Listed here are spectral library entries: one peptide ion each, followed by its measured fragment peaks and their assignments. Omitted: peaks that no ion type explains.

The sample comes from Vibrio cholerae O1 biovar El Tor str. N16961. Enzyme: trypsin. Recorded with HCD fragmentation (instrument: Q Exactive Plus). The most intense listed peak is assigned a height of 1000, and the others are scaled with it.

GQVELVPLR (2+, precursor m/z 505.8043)
825.518:773 y7
726.447:861 y6
597.408:663 y5
484.325:361 y4
385.255:500 y3
368.228:193 y3-NH3
288.202:141 y2
285.154:121 b3
186.087:1000 b2
175.118:385 y1
169.060:388 b2-NH3
102.055:108 imm E
ID confidence: near certain

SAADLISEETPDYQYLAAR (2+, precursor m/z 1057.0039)
1655.794:193 y14
1542.706:812 y13
1524.695:78 y13-H2O
1455.674:203 y12
1326.631:389 y11
1308.617:55 y11-H2O
1197.589:487 y10
1096.541:1000 y9
999.480:61 y8
884.462:316 y7
721.399:78 y6
593.341:122 y5
571.309:170 b6
553.299:96 b6-H2O
543.314:81 a6
458.224:625 b5
440.213:353 b5-H2O
430.279:65 y4
430.229:231 a5
371.193:62 internal AADL
345.140:424 b4
327.130:188 b4-H2O
317.193:130 y3
300.155:91 internal ADL
258.108:67 internal AAD
246.156:71 y2
230.113:67 b3
229.117:52 internal DL
201.123:66 internal IS
175.119:75 y1
159.076:146 b2
ID confidence: near certain